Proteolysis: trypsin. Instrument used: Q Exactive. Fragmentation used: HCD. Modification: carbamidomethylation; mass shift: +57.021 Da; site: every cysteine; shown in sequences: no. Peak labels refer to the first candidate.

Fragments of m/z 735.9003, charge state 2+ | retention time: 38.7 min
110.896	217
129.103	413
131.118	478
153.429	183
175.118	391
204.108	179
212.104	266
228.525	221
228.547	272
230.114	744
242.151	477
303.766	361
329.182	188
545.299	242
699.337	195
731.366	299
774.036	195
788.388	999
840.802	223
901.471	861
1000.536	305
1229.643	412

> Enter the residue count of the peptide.
Number of residues: 13.

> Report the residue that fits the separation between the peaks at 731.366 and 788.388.
The peaks are 57.022 apart, matching glycine (G) with residue mass 57.021.

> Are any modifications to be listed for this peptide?
The answer is no.

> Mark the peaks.
y1 +R = 175.118, y4 +LQE = 545.299, y6 +GE = 731.366, y7 +G = 788.388, y8 +I = 901.471, y9 +V = 1000.536, y11 +TQ = 1229.643, b2 +LQ = 242.151, internal QT-H2O = 212.104, internal QT = 230.114, internal TQV = 329.182

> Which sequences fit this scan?
LQTQVIGGELQER
Chance of being right: 99%

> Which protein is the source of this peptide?
Calcium-transporting ATPase (PMCA, Q9V4C7), residues 1107 to 1119.

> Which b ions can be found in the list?
b2.

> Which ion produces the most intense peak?
Ion: y7. m/z: 788.388. Corresponds to the last 7 residues (GGELQER), charge 1+.